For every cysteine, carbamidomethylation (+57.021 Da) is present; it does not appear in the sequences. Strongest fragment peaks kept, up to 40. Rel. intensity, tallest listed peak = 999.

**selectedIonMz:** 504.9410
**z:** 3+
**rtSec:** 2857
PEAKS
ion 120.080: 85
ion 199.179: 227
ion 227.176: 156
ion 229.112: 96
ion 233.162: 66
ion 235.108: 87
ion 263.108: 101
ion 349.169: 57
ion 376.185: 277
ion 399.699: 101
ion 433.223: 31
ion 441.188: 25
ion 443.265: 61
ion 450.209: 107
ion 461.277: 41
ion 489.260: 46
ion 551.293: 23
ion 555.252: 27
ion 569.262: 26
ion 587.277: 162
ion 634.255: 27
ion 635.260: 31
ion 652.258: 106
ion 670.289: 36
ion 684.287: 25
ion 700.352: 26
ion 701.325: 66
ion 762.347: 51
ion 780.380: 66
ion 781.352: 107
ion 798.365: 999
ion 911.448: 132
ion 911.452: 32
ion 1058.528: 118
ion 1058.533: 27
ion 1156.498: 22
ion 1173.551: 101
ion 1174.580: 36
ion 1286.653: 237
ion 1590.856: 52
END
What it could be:
* LIIDFIPNHTSDK 99%
Mods: none
Chemical formula: C69H109N17O21
Monoisotopic mass: 1511.7984 Da
Precursor error: +1.8 ppm
Intensity explained: 69%
Bond coverage: 9 of 12
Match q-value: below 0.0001
Protein's organism: Mus musculus
Neutral mass: 1511.801 Da
Residues whose order the peaks leave open: H9-T10, S11-K13
Fragment ions: 120.080: imm F; 199.179: a2+; 227.176: b2+; 349.169: y3+; 376.185: int. IDF; 450.209: int. PNHT; 569.262: y5-H2O+; 587.277: y5+; 684.287: y6-NH3+; 700.352: y12++; 701.325: y6+; 781.352: y7-NH3+; 798.365: y7+; 911.452: y8+; 1058.528: y9+; 1173.551: y10+; 1286.653: y11+

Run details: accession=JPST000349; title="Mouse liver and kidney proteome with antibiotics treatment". Organism: Mus musculus. The proteins underwent trypsin digestion. The spectra were recorded on TripleTOF 5600.